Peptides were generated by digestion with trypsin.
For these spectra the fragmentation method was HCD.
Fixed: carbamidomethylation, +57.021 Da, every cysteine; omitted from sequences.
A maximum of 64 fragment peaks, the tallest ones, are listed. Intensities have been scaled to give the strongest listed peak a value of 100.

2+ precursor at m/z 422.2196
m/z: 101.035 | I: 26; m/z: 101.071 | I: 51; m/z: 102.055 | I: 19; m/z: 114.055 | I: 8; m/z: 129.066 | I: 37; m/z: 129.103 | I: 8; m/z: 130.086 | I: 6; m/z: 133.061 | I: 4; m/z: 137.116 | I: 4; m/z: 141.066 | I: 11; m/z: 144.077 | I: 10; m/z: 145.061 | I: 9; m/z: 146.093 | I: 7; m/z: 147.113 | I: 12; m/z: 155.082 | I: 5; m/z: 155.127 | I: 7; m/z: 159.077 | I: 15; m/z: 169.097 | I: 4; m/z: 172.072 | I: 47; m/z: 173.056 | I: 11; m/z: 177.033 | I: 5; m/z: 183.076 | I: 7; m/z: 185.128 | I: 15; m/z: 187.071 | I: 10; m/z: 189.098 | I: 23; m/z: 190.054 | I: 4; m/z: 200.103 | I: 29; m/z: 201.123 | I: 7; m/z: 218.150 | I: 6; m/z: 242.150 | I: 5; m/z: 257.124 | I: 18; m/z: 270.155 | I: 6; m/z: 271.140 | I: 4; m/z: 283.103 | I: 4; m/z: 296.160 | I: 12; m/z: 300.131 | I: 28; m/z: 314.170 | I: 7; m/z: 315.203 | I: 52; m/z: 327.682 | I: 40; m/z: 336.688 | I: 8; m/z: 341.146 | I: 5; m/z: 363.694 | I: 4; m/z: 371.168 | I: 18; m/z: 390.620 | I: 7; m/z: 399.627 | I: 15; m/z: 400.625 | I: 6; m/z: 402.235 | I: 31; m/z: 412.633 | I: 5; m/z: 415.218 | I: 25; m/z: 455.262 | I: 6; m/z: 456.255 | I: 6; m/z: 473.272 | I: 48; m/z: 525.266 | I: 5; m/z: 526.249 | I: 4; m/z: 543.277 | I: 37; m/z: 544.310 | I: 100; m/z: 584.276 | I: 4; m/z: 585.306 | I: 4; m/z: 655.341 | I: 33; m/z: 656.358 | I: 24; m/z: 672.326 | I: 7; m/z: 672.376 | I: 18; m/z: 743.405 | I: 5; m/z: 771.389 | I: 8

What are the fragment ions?
147.113  y1
218.150  y2
315.203  y3
402.235  y4
473.272  y5
544.310  y6
336.688  y7^2
743.405  y8
101.035  b1
172.072  b2
300.131  b3
371.168  b4
129.103  y1-18
130.086  y1-17
201.123  y2-17
455.262  y5-18
655.341  y7-17
327.682  y7-18^2
363.694  y8-17^2
283.103  b3-17
144.077  a2
141.066  int AS-18
159.077  int AS
169.097  int PA
200.103  int AQ
271.140  int AQA
101.071  immonium Q

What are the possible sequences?
[Carbamyl]-GAQAASPAK
Estimated probability: 99%

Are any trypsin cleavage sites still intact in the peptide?
The peptide contains none.

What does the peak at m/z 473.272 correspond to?
That peak, m/z 473.272, is y5: the last 5 residues (ASPAK), charge 1+.

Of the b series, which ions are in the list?
b1, b2, b3 and b4.